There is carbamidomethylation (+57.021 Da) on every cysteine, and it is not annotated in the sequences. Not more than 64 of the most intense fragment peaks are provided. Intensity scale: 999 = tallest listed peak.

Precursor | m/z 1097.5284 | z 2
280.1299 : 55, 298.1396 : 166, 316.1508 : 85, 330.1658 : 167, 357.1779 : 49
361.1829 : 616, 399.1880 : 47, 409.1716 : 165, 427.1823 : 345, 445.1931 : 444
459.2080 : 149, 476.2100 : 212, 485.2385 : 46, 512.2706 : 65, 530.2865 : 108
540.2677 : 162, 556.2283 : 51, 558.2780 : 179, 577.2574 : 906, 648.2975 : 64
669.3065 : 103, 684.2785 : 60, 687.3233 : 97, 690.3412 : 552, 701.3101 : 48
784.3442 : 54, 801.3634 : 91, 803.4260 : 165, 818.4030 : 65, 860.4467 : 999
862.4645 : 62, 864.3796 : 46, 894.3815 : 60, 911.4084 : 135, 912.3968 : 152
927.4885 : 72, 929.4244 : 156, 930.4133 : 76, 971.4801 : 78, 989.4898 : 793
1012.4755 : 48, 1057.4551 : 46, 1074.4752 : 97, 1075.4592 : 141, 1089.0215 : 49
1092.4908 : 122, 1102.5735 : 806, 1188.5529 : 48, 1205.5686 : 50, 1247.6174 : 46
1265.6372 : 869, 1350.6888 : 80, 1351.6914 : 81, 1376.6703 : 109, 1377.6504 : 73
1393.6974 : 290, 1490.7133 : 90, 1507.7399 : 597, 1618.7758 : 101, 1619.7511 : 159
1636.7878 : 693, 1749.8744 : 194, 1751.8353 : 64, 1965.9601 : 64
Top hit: EVSEIENQYLEGLITDGER (99%)
Monoisotopic mass: 2193.0437 Da
Error: -0.7 ppm
Matched intensity: 89%
Bond coverage: 14 of 18
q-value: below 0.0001
Observed mass: 2193.042 Da
Residues whose order the peaks leave open: E1-S3, G17-R19
Assigned peaks: y3 (361.1829), y4 (476.2100), y5 (577.2574), y6 (690.3412), y7 (803.4260), y8 (860.4467), y9 (989.4898), y10 (1102.5735), y11 (1265.6372), y12 (1393.6974), y13 (1507.7399), y14 (1636.7878), y15 (1749.8744), b3 (316.1508), b4 (445.1931), b5 (558.2780), b6 (687.3233), b7 (801.3634), b8 (929.4244), b9 (1092.4908), b10 (1205.5686), y9-H2O (971.4801), y11-H2O (1247.6174), y12-NH3 (1376.6703), y13-NH3 (1490.7133), y14-H2O (1618.7758), y14-NH3 (1619.7511), b3-H2O (298.1396), b4-H2O (427.1823), b5-H2O (540.2677), b6-H2O (669.3065), b8-H2O (911.4084), b8-NH3 (912.3968), b9-H2O (1074.4752), b9-NH3 (1075.4592), b10-NH3 (1188.5529), a5 (530.2865), precursor-NH3++ (1089.0215), SEI internal (330.1658), IEN internal (357.1779), SEIE internal (459.2080), IENQ internal (485.2385)

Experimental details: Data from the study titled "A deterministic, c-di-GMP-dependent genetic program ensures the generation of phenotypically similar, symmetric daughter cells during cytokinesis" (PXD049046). The specimen is from Myxococcus xanthus. Conditions of this sample: material: cells; treatment: biotin 100 µM and cephalexin 35 µg/ml; time: 4 h; medium: 1% CTT liquid medium; extract: streptavidin enrichment of biotinylated proteins, on-bead tryptic digest. The enzyme used for digestion was trypsin. Instrument: Orbitrap Exploris 480; fragmentation: HCD.